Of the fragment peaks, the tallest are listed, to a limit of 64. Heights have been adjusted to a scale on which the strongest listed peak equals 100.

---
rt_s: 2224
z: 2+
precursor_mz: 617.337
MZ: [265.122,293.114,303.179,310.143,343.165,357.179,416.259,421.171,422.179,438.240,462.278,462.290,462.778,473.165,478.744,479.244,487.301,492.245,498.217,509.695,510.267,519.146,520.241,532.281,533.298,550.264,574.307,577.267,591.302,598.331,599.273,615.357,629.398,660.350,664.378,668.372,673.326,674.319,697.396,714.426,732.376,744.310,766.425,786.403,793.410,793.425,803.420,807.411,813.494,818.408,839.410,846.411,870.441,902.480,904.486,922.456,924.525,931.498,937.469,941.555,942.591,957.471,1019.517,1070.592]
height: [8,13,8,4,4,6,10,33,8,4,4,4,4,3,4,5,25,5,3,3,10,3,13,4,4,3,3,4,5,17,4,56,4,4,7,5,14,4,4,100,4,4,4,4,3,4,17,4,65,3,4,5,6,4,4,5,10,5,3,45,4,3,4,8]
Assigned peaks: y2+ +QR at 303.179, y3+ +I at 416.259, y4+ +A at 487.301, y5+ +Q at 615.357, y6+ +V at 714.426, y7+ +V at 813.494, y8+ +Q at 941.555, y9+ +E at 1070.592, b2+ +YE at 293.114, b3+ +Q at 421.171, b4+ +V at 520.241, b7+ +VQA at 818.408, b8+ +I at 931.498, y5-NH3+ at 598.331, y6-NH3+ at 697.396, y8-NH3+ at 924.525, a2+ at 265.122, a4+ at 492.245, int. EQV at 357.179
Sequences that fit:
1. YEQVVQAIQR 99%
Modifications: none
Formula: C54H88N16O17
Backbone bonds with an ion: 8 of 9
Protein's organism: Homo sapiens
Precursor neutral mass: 1232.659 Da
Termini: one end was not made by the enzyme

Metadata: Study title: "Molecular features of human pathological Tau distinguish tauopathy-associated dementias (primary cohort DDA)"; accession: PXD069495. Sample from Homo sapiens. The sample: material: cerebral cortex; clinical group: Alzheimer disease; extract: sarkosyl-insoluble fraction. The enzyme used for digestion was trypsin. The experiment used timsTOF Pro as its mass spectrometer.